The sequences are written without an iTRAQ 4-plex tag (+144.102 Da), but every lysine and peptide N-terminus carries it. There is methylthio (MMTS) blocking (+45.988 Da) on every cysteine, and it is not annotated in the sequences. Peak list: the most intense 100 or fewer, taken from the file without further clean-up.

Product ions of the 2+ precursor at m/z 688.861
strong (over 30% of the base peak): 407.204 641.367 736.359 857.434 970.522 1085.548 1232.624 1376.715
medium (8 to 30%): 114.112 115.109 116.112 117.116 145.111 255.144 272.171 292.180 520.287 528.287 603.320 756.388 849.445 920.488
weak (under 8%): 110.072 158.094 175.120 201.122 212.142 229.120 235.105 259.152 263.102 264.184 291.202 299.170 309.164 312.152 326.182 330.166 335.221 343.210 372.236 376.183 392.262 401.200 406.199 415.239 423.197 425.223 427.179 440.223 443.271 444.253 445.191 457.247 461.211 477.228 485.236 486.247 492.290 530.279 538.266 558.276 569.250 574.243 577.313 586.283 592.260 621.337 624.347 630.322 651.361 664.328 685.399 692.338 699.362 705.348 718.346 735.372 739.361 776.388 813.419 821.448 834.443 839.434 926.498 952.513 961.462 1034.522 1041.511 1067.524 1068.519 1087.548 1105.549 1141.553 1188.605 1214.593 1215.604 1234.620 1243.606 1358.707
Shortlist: {"FDLTDIANAPR": "99%"}
Modifications: only the fixed ones
Elemental formula: C58[13C]3H97N16[15N]O19
Share of listed intensity explained: 75%
Cleavages seen: 10 of 10
From protein: Chaperone protein DnaK (dnaK, B5ENA3)
Taxon: Acidithiobacillus ferrooxidans
Precursor neutral mass: 1375.707 Da
Fragment matches:
* 175.120 = y1
* 272.171 = y2
* 343.210 = y3
* 457.247 = y4
* 528.287 = y5
* 641.367 = y6
* 756.388 = y7
* 857.434 = y8
* 970.522 = y9
* 1085.548 = y10
* 292.180 = b1
* 407.204 = b2
* 520.287 = b3
* 621.337 = b4
* 736.359 = b5
* 849.445 = b6
* 920.488 = b7
* 1034.522 = b8
* 1105.549 = b9
* 158.094 = y1-17
* 255.144 = y2-17
* 326.182 = y3-17
* 440.223 = y4-17
* 624.347 = y6-17
* 739.361 = y7-17
* 839.434 = y8-18
* 952.513 = y9-18
* 1067.524 = y10-18
* 1068.519 = y10-17
* 603.320 = b4-18
* 718.346 = b5-18
* 1087.548 = b9-18
* 264.184 = a1
* 492.290 = a3
* 821.448 = a6
* 1376.715 = precursor
* 299.170 = int IAN
* 312.152 = int DLT-18
* 330.166 = int DLT
* 401.200 = int TDIA
* 445.191 = int DLTD
* 145.111 = tag ion
* 114.112 = reporter
* 115.109 = reporter
* 116.112 = reporter
* 117.116 = reporter

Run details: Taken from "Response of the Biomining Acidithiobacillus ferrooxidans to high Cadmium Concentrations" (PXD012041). Organism of origin: Acidithiobacillus ferrooxidans ATCC 53993. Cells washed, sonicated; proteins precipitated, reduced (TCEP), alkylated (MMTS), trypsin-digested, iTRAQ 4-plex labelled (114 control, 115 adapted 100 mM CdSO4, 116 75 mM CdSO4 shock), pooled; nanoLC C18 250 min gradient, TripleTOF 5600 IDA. Conditions of this sample: strain: ATCC 53993; material: cells; itraq mix: control (114), adapted to 100 mM CdSO4 (115), 60 min shock in 75 mM CdSO4 (116). The digesting enzyme was trypsin. Which instrument? TripleTOF 5600.